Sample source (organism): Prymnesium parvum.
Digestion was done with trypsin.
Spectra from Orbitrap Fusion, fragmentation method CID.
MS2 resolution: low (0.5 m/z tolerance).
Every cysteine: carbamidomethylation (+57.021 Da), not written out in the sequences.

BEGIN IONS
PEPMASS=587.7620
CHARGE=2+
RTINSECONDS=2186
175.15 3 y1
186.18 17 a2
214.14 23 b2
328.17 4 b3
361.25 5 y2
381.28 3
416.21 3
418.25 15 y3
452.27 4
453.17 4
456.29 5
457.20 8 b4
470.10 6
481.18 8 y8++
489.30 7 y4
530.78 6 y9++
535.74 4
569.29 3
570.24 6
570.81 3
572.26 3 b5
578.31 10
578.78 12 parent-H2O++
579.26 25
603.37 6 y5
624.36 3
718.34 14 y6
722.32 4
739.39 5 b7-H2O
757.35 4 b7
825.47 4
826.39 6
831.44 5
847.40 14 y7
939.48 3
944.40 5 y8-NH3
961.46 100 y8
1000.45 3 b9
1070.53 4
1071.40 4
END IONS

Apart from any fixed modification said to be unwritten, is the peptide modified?
No, none.

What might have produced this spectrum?
NVNEDNAGWR
Confidence: confident
Also possible: -